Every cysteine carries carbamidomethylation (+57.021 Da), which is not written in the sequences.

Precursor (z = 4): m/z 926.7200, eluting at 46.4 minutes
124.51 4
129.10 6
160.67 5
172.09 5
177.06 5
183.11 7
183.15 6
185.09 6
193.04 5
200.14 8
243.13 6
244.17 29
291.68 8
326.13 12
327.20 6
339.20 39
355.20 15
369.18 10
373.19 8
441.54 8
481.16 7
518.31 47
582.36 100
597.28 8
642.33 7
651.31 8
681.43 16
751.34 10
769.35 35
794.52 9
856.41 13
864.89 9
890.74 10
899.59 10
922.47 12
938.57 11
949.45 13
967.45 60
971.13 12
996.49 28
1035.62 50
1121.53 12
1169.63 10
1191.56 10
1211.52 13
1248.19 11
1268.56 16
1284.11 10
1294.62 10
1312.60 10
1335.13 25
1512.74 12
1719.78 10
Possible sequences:
1. QVDAESRPTPMGPPPTSHFHVLADTPSGLVPLQPK	0.60
Measured neutral mass: 3702.851 Da
Ion assignments:
244.17  y2 +PK
582.36  y5 +PLQ
291.68  y5^2
681.43  y6 +V
794.52  y7 +L
938.57  y9 +SG
1035.62  y10 +P
518.31  y10^2
1169.63  y22^2
1335.13  b25^2
129.10  y1-H2O
355.20  y3-NH3
326.13  b3-NH3
769.35  b7-NH3
967.45  b9-NH3
200.14  a2
922.47  p-NH3^4
185.09  internal PS
339.20  internal PLQ

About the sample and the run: Organism(s): Homo sapiens. Ions fragmented via HCD.